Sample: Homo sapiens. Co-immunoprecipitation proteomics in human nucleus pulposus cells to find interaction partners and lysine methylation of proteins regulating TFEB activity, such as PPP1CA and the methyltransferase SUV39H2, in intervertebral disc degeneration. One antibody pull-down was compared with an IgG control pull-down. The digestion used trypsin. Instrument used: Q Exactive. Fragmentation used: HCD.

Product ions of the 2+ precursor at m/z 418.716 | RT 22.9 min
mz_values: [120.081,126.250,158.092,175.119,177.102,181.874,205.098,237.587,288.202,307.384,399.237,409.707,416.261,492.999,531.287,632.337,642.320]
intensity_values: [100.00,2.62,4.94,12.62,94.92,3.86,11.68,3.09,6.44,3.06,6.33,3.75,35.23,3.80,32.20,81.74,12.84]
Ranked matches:
1) GFTDQLR (0.99)
Molecular formula: C36H57N11O12
Calculated monoisotopic mass: 835.4188 Da
Matched intensity: 93%
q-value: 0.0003
From protein: Protein argonaute-3 (AGO3, Q9H9G7)
Position in protein: 470-476
Precursor neutral mass: 835.417 Da
Ion assignments:
ion	m/z
F immonium	120.081
y1-NH3	158.092
y1	175.119
a2	177.102
b2	205.098
y2	288.202
y3-NH3	399.237
precursor-H2O++	409.707
y3	416.261
y4	531.287
y5	632.337